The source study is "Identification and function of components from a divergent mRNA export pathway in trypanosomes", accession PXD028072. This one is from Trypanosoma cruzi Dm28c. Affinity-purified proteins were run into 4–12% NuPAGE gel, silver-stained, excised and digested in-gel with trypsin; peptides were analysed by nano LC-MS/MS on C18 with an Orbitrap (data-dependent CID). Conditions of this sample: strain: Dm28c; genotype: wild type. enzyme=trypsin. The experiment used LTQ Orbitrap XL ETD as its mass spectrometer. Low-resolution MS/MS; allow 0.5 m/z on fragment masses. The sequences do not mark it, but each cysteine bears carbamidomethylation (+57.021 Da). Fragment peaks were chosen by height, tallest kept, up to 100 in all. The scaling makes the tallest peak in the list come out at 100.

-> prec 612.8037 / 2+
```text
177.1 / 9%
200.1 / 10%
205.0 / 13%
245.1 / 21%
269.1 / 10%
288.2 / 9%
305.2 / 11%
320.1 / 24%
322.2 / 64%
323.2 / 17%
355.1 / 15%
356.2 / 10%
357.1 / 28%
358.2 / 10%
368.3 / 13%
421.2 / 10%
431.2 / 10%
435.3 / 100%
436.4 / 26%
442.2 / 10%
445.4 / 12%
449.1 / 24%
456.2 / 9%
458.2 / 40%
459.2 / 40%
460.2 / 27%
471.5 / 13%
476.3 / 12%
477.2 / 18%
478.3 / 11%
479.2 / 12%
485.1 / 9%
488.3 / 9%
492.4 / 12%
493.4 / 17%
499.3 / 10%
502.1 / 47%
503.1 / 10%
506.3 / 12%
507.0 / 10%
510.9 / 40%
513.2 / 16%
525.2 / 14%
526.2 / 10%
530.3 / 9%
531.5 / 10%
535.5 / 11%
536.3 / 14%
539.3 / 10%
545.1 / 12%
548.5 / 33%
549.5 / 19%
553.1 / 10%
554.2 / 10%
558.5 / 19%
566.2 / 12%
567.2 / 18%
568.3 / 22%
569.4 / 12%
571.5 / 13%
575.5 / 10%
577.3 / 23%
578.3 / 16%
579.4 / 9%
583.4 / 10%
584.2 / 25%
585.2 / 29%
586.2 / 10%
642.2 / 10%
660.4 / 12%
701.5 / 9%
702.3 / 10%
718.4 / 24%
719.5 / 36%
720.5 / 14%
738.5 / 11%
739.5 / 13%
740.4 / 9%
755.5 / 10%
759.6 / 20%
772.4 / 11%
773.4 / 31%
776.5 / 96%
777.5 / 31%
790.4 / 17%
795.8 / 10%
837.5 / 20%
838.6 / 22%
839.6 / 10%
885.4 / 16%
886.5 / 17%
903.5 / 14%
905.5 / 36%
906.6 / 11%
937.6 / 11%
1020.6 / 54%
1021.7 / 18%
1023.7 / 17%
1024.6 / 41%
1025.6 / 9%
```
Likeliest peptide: GFDEGNGLLFR
Probability correct: 0.99
Calculated mass: 1223.5935 Da
Precursor error: -0.5 ppm
Intensity explained: 36%
Cleavages seen: 7 of 10
Precursor neutral mass: 1223.593 Da
Fragment matches: 177.1 a2; 305.2 y2-NH3; 320.1 b3; 322.2 y2; 421.2 a4; 431.2 b4-H2O; 435.3 y3; 436.4 y3 iso1; 449.1 b4; 488.3 b5-H2O; 510.9 y9++; 548.5 y4; 719.5 y6; 720.5 y6 iso1; 776.5 y7; 777.5 y7 iso1; 790.4 b8; 903.5 b9; 905.5 y8; 906.6 y8 iso1; 1020.6 y9; 1021.7 y9 iso1